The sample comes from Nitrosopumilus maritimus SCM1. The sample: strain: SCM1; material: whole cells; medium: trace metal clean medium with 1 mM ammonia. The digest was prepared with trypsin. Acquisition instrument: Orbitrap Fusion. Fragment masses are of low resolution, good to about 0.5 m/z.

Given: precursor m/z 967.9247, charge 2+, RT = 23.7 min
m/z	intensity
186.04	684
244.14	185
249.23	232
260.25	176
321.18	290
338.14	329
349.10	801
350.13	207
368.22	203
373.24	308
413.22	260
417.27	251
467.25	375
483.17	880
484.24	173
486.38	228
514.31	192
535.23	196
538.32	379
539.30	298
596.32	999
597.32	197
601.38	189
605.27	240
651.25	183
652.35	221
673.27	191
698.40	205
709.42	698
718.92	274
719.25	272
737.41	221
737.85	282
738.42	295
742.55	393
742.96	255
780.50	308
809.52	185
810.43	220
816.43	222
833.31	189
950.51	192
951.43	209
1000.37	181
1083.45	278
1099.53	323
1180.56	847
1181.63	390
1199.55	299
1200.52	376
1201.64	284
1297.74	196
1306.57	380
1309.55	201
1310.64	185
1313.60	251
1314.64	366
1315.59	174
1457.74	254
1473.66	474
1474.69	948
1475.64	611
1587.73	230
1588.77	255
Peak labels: {"186.04": "b2", "321.18": "a3 or y2-NH3", "338.14": "y2", "349.10": "b3", "350.13": "b3 isotope", "467.25": "y3", "538.32": "y4", "605.27": "b5-NH3", "651.25": "y5", "719.25": "b6-NH3", "737.41": "y12²⁺", "738.42": "y6", "809.52": "y7", "1199.55": "y10", "1313.60": "y11", "1473.66": "y12"}
Best match: GQYIC[Carbamidomethyl]NTC[Carbamidomethyl]EASIAEYR (99%)
Modified residues: carbamidomethylation on C5 and carbamidomethylation on C8
Molecular formula: C80H123N23O29S2
Mass error: +2.6 ppm
Share of listed intensity explained: 26%
Backbone bonds with an ion: 11 of 15
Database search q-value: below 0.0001
Species: Nitrosopumilus maritimus
Observed mass: 1933.835 Da
Order not shown by the fragments: G1-Q2, T7-E9, Y15-R16